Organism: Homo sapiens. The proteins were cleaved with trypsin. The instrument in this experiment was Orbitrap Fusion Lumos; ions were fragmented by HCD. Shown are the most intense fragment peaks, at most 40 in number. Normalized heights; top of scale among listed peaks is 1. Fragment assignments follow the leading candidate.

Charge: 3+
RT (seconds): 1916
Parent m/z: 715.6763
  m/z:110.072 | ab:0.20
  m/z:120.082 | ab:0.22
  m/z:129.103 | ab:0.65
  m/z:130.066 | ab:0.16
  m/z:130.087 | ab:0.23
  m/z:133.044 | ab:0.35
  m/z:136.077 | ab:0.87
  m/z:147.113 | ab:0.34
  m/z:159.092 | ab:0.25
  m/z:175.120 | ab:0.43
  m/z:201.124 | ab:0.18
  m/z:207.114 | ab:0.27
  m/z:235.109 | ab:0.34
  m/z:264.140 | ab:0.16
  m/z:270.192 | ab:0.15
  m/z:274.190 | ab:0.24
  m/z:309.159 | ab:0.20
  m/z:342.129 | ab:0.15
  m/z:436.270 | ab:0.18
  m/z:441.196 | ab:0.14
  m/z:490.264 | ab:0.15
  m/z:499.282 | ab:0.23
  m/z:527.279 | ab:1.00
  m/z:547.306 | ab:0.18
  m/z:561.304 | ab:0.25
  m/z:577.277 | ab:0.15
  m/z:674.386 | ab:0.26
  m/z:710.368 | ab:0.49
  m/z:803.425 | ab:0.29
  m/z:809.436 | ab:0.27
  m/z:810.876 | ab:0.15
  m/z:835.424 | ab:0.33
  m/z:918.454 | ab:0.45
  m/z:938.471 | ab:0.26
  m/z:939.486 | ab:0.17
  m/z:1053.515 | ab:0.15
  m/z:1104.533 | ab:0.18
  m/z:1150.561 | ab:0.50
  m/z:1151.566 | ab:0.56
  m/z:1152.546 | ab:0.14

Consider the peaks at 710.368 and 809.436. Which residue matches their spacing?
That is a gap of 99.068, so it matches valine (V) (residue mass 99.068).

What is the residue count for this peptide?
Number of residues: 17.

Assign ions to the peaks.
175.120	y_1 +R
547.306	y_4 +QLM
710.368	y_5 +Y
809.436	y_6 +V
938.471	y_7 +E
1053.515	y_8 +D
1150.561	y_9 +P
270.192	b_2 +RL
527.279	b_4 +PC[Carbamidomethyl]
264.140	b_4^2+
835.424	b_7 +PPN
499.282	a_4
309.159	int(PPN)
342.129	int(PDE)
133.044	Imm-C(cam)
136.077	Imm-Y
1151.566	y_9 M+1

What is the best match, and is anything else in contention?
RLPC[Carbamidomethyl]PPNC[Carbamidomethyl]PDEVYQLMR
Estimated confidence: secure
Alternative assignments: none

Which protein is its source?
Tyrosine-protein kinase JAK1 (JAK1, P23458), residues 1113 to 1129.